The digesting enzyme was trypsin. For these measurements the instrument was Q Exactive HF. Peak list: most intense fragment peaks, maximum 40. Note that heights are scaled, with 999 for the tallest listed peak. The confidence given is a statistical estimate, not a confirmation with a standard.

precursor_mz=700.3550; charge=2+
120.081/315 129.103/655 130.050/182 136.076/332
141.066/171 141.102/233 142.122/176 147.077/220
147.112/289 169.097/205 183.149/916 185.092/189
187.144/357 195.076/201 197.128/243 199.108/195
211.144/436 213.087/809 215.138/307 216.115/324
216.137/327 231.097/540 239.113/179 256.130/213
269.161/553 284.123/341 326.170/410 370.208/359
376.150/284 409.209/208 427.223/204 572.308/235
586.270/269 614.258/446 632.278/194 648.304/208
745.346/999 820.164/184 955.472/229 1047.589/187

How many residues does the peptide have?
It contains 12 residues.

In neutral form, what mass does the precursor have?
Taking the proton mass 1.00728 off the m/z and then multiplying by 2 gives 1398.695 Da.

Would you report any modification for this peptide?
The answer is no.

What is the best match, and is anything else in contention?
ETITPIPYDTHI
Probability: 90%

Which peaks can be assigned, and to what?
269.161 (y2), 370.208 (y3), 648.304 (y5), 745.346 (y6), 955.472 (y8), 231.097 (b2), 213.087 (b2-18), 326.170 (b3-18), 427.223 (b4-18), 376.150 (internal PYD), 614.258 (internal PYDTH), 136.076 (immonium Y)